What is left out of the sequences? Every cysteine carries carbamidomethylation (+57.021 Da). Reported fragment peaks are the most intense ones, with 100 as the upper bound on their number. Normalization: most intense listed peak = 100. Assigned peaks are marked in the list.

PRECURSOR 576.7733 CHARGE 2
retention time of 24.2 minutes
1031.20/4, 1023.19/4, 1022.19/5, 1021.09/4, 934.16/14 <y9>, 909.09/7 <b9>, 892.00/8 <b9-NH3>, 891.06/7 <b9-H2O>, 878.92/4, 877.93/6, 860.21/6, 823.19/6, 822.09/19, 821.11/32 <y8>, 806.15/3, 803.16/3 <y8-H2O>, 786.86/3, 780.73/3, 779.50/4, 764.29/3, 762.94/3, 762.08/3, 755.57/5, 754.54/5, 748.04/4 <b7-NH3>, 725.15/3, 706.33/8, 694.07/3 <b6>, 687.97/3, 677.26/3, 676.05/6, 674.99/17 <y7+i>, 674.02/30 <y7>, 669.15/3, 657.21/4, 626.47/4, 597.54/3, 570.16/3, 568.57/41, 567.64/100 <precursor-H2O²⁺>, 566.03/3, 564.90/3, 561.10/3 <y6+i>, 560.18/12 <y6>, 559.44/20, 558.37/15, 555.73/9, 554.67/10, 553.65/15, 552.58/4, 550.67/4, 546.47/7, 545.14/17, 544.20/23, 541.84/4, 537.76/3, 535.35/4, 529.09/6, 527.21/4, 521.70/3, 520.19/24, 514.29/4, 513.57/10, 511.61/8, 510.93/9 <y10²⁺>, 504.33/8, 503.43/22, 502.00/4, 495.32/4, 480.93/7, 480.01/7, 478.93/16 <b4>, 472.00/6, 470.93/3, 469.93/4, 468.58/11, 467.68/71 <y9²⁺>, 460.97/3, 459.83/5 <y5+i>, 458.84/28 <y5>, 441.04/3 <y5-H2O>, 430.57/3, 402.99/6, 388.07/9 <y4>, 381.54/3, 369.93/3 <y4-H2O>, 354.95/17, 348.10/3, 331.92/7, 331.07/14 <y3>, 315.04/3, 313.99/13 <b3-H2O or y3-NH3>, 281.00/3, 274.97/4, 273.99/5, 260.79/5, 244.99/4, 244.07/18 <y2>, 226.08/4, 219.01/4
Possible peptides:
1. MSIM(+15.99)NTAGSPK (prob. 99%)
Calculated mass: 1151.5315 Da
Precursor mass error: +0.5 ppm
Cleavages seen: 9 of 10
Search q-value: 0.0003

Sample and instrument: Proteins were subjected to digestion with trypsin. Tandem mass spectra were obtained by CID. The fragment scans are low resolution (about ±0.5 m/z).